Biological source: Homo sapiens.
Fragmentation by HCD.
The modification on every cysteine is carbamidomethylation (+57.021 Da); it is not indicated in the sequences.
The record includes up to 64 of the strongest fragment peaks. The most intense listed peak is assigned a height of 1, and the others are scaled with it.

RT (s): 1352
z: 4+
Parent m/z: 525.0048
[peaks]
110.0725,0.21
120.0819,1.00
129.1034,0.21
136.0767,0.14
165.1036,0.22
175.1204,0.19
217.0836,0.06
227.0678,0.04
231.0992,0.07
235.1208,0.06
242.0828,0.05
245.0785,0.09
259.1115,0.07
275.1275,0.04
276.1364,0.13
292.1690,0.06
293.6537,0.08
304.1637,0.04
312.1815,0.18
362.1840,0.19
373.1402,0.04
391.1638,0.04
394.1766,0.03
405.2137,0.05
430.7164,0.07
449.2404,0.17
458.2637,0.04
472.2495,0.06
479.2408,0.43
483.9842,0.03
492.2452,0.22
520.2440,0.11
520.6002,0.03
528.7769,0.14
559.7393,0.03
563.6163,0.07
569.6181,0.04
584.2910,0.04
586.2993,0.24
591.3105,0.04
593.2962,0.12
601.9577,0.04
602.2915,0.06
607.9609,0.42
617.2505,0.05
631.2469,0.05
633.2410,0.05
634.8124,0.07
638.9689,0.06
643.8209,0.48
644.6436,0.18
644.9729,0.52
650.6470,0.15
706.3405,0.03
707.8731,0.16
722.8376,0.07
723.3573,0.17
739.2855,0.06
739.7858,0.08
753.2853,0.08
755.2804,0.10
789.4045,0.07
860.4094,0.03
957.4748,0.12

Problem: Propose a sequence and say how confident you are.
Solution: FQDEYKTEVPHHHHHR 0.99

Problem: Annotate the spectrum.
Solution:
110.0725	Imm-H
120.0819	Imm-F
136.0767	Imm-Y
175.1204	y1
217.0836	int. DE-CO
227.0678	int. DE-H2O
231.0992	int. TE
235.1208	int. PH
245.0785	int. DE
259.1115	b2-NH3
275.1275	int. HH
276.1364	b2
292.1690	int. YK
293.6537	y4²⁺
312.1815	y2
362.1840	y5²⁺
373.1402	int. QDE
391.1638	b3
430.7164	y6²⁺
449.2404	y3
458.2637	int. KTEV
472.2495	y11³⁺
479.2408	y7²⁺
528.7769	y8²⁺
569.6181	y13³⁺
584.2910	y9-H2O²⁺
586.2993	y4
593.2962	y9²⁺
607.9609	y14³⁺
634.8124	y10-H2O²⁺
643.8209	y10²⁺
650.6470	y15³⁺
706.3405	y5-NH3
707.8731	y11²⁺
723.3573	y5
789.4045	y12²⁺
957.4748	y7